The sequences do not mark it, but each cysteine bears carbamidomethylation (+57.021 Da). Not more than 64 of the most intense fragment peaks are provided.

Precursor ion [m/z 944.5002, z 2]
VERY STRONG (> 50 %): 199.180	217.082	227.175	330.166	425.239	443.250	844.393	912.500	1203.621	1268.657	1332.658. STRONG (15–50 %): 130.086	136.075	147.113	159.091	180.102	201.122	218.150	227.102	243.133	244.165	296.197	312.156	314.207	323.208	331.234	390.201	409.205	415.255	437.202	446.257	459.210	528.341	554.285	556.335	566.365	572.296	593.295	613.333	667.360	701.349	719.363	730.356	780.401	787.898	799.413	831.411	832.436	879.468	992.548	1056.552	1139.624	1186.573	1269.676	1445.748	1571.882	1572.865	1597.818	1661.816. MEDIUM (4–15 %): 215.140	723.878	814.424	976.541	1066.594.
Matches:
1) LLSEIEFLVNHM(+15.99)DLAK (prob. 99%)
Theoretical neutral mass: 1886.9812 Da
Mass error: +2.5 ppm
Share of listed intensity explained: 79%
Bond coverage: 13 of 15
Taxon: Homo sapiens
Measured neutral mass: 1886.986 Da
Fragment matches: a2 199.180, b2 227.175, b4 443.250, y11 1332.658, int. LSE 330.166, b4-H2O 425.239, y10 1203.621, y7 844.393, prec-CH4SO++ 912.500, int. SE 217.082, y11-CH4SO 1268.657, y1 147.113, y14++ 831.411, y10-CH4SO 1139.624, y9 1056.552, y8-CH4SO 879.468, y7-CH4SO 780.401, y11-CH4SO iso1 1269.676, b7 832.436, y6 730.356, y2 218.150, y12 1445.748, y9-CH4SO 992.548, int. SEIE 459.210, b3 314.207, y14 1661.816, a4 415.255, a5 528.341, int. LSE-H2O 312.156, y13++ 787.898, b5 556.335, y1-NH3 130.086, b3-H2O 296.197, y14-CH4SO++ 799.413, y3 331.234, int. EI 243.133, y2-NH3 201.122, int. IEF 390.201, y4 446.257, y5 593.295, b6-H2O 667.360, y14-CH4SO 1597.818, b7-H2O 814.424, int. EI-CO 215.140

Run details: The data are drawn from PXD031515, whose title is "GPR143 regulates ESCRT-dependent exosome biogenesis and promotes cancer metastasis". Species of origin: Homo sapiens. Source instrument: Q Exactive.